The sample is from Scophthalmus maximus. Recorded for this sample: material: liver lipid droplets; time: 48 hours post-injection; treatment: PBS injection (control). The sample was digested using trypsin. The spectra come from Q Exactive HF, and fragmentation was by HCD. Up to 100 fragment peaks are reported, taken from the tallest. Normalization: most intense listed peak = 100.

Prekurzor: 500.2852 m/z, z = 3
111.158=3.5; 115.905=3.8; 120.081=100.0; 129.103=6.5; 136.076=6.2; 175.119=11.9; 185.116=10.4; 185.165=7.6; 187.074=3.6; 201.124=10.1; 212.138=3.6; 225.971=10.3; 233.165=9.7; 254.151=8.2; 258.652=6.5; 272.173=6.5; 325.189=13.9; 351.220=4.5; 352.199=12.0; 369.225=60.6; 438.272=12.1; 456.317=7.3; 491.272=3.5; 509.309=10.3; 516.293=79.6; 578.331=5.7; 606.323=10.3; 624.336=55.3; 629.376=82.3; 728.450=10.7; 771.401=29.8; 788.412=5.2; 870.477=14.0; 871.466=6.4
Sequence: PGVAIADFVIFPPR, near certain
Mods: none | Monoisotopic mass: 1497.8344 Da | Share of listed intensity explained: 85% | Cleavages seen: 11 of 13 | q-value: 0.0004 | Neutral mass: 1497.834 Da | Order taken from the database: P1-V3
Labelled peaks: 120.081 is F immonium | 175.119 is y1 | 185.116 is y3^2 | 254.151 is b3 | 258.652 is y4^2 | 272.173 is y2 | 325.189 is b4 | 352.199 is y3-NH3 | 369.225 is y3 | 438.272 is b5 | 509.309 is b6 | 516.293 is y4 | 606.323 is b7-H2O | 624.336 is b7 | 629.376 is y5 | 728.450 is y6 | 771.401 is b8 | 870.477 is b9